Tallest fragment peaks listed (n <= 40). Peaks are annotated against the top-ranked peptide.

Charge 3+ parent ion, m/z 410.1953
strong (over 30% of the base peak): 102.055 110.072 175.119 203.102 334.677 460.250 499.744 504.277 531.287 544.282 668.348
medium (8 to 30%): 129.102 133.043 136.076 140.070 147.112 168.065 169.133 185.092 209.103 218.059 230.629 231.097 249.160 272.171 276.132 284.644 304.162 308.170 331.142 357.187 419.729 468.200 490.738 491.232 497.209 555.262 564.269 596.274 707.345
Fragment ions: 175.119 y1; 460.250 y4; 230.629 y4²⁺; 531.287 y5; 668.348 y6; 334.677 y6²⁺; 419.729 y8²⁺; 499.744 y9²⁺; 564.269 y10²⁺; 231.097 b2; 490.738 y9-H2O²⁺; 491.232 y9-NH3²⁺; 555.262 y10-H2O²⁺; 203.102 a2; 209.103 int(HA); 218.059 int(C(+57.02)G); 308.170 int(GIH); 331.142 int(C(+57.02)GI); 468.200 int(C(+57.02)GIH); 102.055 imm(E); 110.072 imm(H); 133.043 imm(C(cam))
Rank 1: TEC(+57.02)GIHAPTSR
Probability correct: 99%
Chemical formula: C49H81N17O18S
Theoretical neutral mass: 1227.5666 Da
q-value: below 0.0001
Neutral mass: 1227.564 Da

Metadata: The sample derives from Marchantia polymorpha. The sample: run type: fraction series; material: thallus with rhizoids; pooled conditions: Tak-1, Tak-2, Mpfer-1, Mpmri-1; extract: strong cation exchange fractionation; fraction: SCX fraction 8. Proteins were cut into peptides with trypsin. Acquisition details: instrument Q Exactive Plus, fragmentation HCD.